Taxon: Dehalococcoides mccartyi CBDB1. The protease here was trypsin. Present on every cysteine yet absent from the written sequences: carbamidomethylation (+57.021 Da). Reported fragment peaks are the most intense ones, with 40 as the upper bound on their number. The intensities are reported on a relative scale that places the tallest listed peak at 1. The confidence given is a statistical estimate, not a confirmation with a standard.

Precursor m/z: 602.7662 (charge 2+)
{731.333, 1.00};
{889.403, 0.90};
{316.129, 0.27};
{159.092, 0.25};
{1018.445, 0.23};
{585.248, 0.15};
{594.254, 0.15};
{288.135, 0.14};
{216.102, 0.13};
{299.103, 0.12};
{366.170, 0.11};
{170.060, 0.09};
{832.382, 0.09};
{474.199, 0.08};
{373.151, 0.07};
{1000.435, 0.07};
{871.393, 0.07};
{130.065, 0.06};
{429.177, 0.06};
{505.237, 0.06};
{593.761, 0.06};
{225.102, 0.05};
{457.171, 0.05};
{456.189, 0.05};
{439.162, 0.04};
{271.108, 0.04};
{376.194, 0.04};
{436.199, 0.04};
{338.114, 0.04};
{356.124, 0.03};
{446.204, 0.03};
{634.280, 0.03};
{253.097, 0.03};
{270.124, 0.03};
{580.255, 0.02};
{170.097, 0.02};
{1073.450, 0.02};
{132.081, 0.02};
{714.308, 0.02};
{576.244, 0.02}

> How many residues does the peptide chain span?
10 residues in total.

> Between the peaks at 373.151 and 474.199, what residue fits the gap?
The spacing of 101.048 matches threonine (T), whose residue mass is 101.048.

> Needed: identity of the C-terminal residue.
Arginine, i.e. R.

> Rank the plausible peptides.
WEGTPEENSR
Reliability: 0.99

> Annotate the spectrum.
731.333 y6, 889.403 y8, 316.129 b2, 159.092 immonium W, 1018.445 y9, 594.254 precursor-NH3++, 288.135 a2, 366.170 y6++, 832.382 y7, 474.199 b4, 373.151 b3, 1000.435 y9-H2O, 871.393 y8-H2O, 505.237 y4, 593.761 precursor-H2O++, 456.189 b4-H2O, 376.194 y3, 436.199 y8-H2O++, 446.204 a4, 634.280 y5, 714.308 y6-NH3